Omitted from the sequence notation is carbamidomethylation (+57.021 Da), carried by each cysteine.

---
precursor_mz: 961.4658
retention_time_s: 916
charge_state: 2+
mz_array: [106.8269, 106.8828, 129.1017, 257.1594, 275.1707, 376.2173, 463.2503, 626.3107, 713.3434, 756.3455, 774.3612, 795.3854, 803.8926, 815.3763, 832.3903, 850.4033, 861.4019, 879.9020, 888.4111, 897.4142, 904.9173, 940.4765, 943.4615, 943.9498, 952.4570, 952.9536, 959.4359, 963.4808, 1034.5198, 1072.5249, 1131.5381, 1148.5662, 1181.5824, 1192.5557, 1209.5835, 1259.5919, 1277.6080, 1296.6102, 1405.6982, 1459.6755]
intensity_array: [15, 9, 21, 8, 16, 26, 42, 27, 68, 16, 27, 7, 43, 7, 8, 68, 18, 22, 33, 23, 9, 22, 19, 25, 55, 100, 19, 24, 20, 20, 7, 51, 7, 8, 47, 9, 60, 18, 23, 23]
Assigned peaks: 275.1707 (y2 +QK) | 376.2173 (y3 +T) | 463.2503 (y4 +S) | 626.3107 (y5 +Y) | 713.3434 (y6 +S) | 850.4033 (y7 +H) | 963.4808 (y8 +L) | 1034.5198 (y9 +A) | 1148.5662 (y10 +N) | 1277.6080 (y11 +E) | 1405.6982 (y12 +K) | 803.8926 (y14++ +SN) | 861.4019 (y15++ +D) | 904.9173 (y16++ +S) | 774.3612 (b7) | 888.4111 (b8 +N) | 959.4359 (b9 +A) | 1072.5249 (b10 +L) | 1209.5835 (b11 +H) | 1296.6102 (b12 +S) | 1459.6755 (b13 +Y) | 129.1017 (y1-H2O) | 257.1594 (y2-H2O) | 832.3903 (y7-H2O) | 1131.5381 (y10-NH3) | 1259.5919 (y11-H2O) | 795.3854 (y14-NH3++) | 756.3455 (b7-H2O) | 1192.5557 (b11-NH3) | 815.3763 (b15-H2O++) | 879.9020 (b16-NH3++) | 1181.5824 (a11) | 952.4570 (parent-H2O++) | 952.9536 (parent-NH3++)
Top hit: LSDSNKENALHSYSTQK
Probability correct: 0.99
Modified residues: none
Chemical formula: C80H128N24O31
Calculated mass: 1920.9177 Da
Mass error: -0.4 ppm
Share of listed intensity explained: 89%
Cleavages seen: 14 of 16
Species: Homo sapiens
Precursor neutral mass: 1920.917 Da
Order not shown by the fragments: S4-N5, Q16-K17

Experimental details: In terms of species, the sample is from Homo sapiens. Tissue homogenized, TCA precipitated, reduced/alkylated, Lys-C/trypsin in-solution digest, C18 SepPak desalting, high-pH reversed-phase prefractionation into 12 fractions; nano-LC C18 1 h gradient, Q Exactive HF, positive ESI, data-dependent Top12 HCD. Recorded for this sample: material: right atrium biopsy; clinical group: mitral valve regurgitation; fraction: 2. The peptides come from proteins digested with trypsin. Fragmentation technique: HCD.